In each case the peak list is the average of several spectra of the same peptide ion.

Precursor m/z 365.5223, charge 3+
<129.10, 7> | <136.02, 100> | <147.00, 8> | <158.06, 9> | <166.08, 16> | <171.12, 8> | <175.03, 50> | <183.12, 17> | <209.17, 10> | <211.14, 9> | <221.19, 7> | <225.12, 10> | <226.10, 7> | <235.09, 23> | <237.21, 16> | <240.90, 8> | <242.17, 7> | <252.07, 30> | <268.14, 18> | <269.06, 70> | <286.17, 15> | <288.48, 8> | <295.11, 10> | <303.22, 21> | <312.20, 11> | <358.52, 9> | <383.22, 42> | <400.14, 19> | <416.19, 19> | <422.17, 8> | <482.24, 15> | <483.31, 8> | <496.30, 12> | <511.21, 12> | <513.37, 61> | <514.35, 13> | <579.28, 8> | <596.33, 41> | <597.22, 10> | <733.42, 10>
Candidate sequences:
1) MHNQAPIQR (confidence 0.99)
Mods: none; Chemical formula: C45H75N17O13S; Explained intensity: 43%; Cleavages seen: 8 of 8; Order not fixed by the main ion series: none
Peak assignments:
158.06 y1-NH3
175.03 y1
269.06 b2
286.17 y2-NH3
303.22 y2
383.22 b3
416.19 y3
482.24 y8^2
496.30 y4-NH3
511.21 b4
513.37 y4
514.35 y4 isotope

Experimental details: Sample organism: Escherichia coli. Fragmented using HCD. Expect fragment mass errors of up to 0.5 m/z.